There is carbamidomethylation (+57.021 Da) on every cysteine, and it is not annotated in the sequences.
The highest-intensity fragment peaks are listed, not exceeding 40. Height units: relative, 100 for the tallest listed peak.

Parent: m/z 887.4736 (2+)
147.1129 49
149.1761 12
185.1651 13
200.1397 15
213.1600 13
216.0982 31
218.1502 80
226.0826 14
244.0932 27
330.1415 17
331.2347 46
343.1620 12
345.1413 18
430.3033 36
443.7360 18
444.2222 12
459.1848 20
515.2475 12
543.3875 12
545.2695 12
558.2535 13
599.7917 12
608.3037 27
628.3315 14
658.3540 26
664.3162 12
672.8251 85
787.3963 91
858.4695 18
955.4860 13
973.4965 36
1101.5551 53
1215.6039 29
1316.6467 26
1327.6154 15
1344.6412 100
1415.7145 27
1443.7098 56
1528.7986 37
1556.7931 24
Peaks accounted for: y1 at 147.11, y2 at 218.15, y3 at 331.23, y4 at 430.30, b4 at 444.22, b5 at 545.27, b6 at 658.35, b7 at 787.40, b8^2 at 443.74, b9 at 973.50, b10 at 1101.56, b11 at 1215.60, b11^2 at 608.30, b12 at 1344.64, b12^2 at 672.83, b13 at 1443.71, b14 at 1556.79, y2-18 at 200.14, b9-18 at 955.49, b11-17^2 at 599.79, b12-17 at 1327.62, b12-17^2 at 664.32, a12 at 1316.65, a13 at 1415.71, a14 at 1528.80, internal VI-28 at 185.17, internal VI at 213.16, internal SQ at 216.10, internal NE-18 at 226.08, internal NE at 244.09, internal SQN at 330.14, internal NEV at 343.16, internal SQNE at 459.18
Top hit: RTGETLEVSQNEVIAK (confident)
Mods: none; Chemical formula: C74H128N22O28; Error: +3.3 ppm; Explained intensity: 92%; Species: Fusobacterium nucleatum; Precursor neutral mass: 1772.933 Da

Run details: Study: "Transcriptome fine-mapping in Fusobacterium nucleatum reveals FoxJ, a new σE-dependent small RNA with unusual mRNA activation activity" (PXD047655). The origin of the sample is Fusobacterium nucleatum subsp. nucleatum ATCC 23726. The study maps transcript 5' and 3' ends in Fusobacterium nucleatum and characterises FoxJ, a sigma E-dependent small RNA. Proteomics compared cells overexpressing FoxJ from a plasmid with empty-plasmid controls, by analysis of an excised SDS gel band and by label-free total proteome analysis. Sample details: strain: ATCC 23726; material: cells; genome: NZ_CP028109.1. For digestion, trypsin was used. Peptides were fragmented with HCD and the spectra were recorded on Orbitrap Fusion.